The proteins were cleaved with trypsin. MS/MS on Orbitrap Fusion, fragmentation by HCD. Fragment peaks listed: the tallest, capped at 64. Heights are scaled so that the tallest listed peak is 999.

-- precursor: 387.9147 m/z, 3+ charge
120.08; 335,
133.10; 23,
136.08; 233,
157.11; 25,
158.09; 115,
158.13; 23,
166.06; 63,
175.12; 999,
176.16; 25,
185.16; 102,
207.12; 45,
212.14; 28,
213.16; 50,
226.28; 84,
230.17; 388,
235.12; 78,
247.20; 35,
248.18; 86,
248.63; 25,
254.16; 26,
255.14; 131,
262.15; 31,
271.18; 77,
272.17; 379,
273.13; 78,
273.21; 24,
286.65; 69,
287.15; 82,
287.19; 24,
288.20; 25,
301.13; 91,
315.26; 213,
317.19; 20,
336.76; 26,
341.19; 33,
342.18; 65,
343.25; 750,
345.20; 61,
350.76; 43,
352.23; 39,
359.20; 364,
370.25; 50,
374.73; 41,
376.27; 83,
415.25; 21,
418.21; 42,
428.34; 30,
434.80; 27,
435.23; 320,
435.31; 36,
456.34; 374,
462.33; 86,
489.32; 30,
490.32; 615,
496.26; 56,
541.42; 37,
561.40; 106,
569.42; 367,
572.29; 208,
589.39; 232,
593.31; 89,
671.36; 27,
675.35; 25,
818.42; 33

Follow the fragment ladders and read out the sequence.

In neutral form, the 3+ precursor at m/z 387.9147 has a mass of 1160.722 Da.

Beginning at water plus a proton (19.018), read the y ions from the C-terminus:
y1 175.12: +156.10 = R
y2 262.15: +87.03 = S
y3 359.20: +97.05 = P
y4 496.26: +137.06 = H
y5 593.31: +97.05 = P
Spacing between the final y ion and MH+: 568.42 = a stretch that the mass alone does not identify

b series | from N-terminus | start H+ (1.007):
b1 343.25: +342.24 = L/I with the terminal +229.16
b2 456.34: +113.09 = L/I
b3 569.42: +113.08 = L/I

Peptide match [TMT6plex]-LLLPHPSR; calc. mass 1160.723 Da. The steps do not tell L from I, so the letters chosen there are not shown by the ladders.

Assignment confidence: firm, 99%
Annotated peaks:
175.12: y1
262.15: y2
359.20: y3
496.26: y4
248.63: y4++
593.31: y5
343.25: b1
456.34: b2
569.42: b3
157.11: y1-H2O
158.09: y1-NH3
341.19: y3-H2O
342.18: y3-NH3
315.26: a1
428.34: a2
541.42: a3
207.12: internal-PH-CO
235.12: internal-PH
230.17: intact tag